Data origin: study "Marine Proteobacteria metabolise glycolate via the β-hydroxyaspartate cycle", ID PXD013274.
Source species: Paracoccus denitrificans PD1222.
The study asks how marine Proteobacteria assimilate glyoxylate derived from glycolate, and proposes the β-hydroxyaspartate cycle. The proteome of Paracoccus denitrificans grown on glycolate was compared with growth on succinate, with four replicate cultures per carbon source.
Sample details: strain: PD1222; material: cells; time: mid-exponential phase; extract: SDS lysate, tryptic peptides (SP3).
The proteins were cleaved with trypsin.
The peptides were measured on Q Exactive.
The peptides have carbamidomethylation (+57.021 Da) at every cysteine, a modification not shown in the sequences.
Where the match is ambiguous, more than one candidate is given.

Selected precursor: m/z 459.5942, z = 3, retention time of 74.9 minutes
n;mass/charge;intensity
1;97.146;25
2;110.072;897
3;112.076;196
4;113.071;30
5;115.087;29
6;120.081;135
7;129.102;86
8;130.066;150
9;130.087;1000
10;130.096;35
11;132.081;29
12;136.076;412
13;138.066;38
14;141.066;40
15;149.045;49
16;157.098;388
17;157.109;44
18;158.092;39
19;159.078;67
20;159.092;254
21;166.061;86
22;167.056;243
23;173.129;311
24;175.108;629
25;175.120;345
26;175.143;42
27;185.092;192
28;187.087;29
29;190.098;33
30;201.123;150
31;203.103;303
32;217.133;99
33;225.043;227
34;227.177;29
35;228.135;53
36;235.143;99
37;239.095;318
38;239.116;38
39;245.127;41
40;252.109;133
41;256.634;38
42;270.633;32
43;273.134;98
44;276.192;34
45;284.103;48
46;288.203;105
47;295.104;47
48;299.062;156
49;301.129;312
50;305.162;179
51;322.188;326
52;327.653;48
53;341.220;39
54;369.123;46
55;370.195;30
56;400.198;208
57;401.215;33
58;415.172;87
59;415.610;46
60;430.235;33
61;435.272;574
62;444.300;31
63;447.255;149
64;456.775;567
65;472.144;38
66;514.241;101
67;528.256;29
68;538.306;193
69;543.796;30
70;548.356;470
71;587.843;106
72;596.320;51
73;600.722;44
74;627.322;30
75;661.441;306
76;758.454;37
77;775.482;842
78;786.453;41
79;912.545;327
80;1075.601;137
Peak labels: 175.120 [y1 +R], 322.188 [y2 +F], 435.272 [y3 +I], 548.356 [y4 +L], 661.441 [y5 +L], 775.482 [y6 +N], 912.545 [y7 +H], 456.775 [y7++], 1075.601 [y8 +Y], 538.306 [y8++], 587.843 [y9++ +V], 203.103 [b2 +TT], 157.109 [y1-H2O], 158.092 [y1-NH3], 305.162 [y2-NH3], 758.454 [y6-NH3], 185.092 [b2-H2O], 175.108 [a2], 173.129 [TV-CO internal], 201.123 [TV internal], 227.177 [LL internal], 228.135 [NL internal], 252.109 [HN internal], 273.134 [YH-CO internal], 301.129 [YH internal], 341.220 [NLL internal], 400.198 [VYH internal], 415.172 [YHN internal], 514.241 [VYHN internal], 528.256 [YHNL internal], 110.072 [immonium H], 120.081 [immonium F], 136.076 [immonium Y]
Candidate: TTVYHNLLIFR
Match confidence: 99%
Alternative assignments: nothing close
Formula: C65H101N17O16
Calculated mass: 1375.7612 Da
Precursor mass error: -0.3 ppm
Share of listed intensity explained: 64%
Bonds covered: 9 of 10
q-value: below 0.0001
Protein's organism: Paracoccus denitrificans
Neutral mass: 1375.761 Da